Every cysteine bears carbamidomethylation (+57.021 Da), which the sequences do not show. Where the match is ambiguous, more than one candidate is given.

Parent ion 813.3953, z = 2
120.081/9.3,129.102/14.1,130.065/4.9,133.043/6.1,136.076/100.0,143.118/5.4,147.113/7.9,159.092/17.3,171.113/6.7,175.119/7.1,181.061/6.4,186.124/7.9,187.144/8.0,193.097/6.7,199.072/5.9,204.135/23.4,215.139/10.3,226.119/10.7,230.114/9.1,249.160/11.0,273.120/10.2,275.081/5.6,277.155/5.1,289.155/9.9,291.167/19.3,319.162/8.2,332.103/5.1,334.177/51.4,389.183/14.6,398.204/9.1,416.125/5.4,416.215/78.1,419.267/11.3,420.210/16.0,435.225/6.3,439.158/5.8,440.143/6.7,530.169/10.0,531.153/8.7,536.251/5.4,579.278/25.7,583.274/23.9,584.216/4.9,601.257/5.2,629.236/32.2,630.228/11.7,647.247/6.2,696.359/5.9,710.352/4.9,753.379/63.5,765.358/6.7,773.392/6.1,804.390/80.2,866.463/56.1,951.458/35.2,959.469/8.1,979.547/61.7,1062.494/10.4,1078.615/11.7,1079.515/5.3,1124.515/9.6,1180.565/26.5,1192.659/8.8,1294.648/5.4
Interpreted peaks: nothing assigned
Putative peptide: unidentified
Observed mass: 1624.776 Da

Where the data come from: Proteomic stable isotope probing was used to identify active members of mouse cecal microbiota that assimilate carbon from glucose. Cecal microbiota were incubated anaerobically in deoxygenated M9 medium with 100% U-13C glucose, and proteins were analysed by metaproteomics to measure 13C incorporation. Sample conditions: organism: mouse cecal microbiota; treatment: 100% U-13C glucose labelling; medium: deoxygenated M9 medium with 0.3 g/L sodium thioglycolate; setting: anaerobic incubation. The proteins underwent trypsin digestion. The measurements used Orbitrap Fusion Lumos as the mass spectrometer and HCD for fragmentation.